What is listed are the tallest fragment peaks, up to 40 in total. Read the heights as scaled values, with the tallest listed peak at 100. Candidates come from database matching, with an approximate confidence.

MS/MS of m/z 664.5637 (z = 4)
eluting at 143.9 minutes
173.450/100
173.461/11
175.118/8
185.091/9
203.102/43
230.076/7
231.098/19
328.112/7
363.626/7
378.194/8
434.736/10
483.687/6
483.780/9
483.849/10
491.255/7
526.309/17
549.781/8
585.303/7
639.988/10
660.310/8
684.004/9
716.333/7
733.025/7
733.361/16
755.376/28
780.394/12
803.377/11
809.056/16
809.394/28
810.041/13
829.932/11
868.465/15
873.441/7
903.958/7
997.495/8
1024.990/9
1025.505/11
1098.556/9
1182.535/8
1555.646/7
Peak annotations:
  175.118 y1
  526.309 y4
  755.376 y6
  378.194 y6^2
  868.465 y7
  434.736 y7^2
  997.495 y8
  1098.556 y9
  549.781 y9^2
  585.303 y10^2
  780.394 y13^2
  829.932 y14^2
  1024.990 y17^2
  809.056 y20^3
  231.098 b2
  328.112 b3-H2O
  203.102 a2
  660.310 prec-NH3^4
  230.076 int. DN
  809.394 y20^3 M+1
Possible sequences:
#1 TEDNFDQFVKDFATEINDHTIR (99%)
Mods: none
Precursor error: +0.3 ppm
Explained intensity: 51%
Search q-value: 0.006
Protein's organism: [Clostridium] asparagiforme
Observed mass: 2654.226 Da
Residues the ladder does not order: T1-E2, D3-F5, D6-F8, K10-F12, N17-D18, H19-I21

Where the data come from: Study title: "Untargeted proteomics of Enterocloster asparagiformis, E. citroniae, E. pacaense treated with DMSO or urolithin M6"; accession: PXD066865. The sample: material: cell lysate; treatment: vehicle (DMSO); time: 4 h. Protease: trypsin. Mass spectrometer used: Orbitrap Fusion.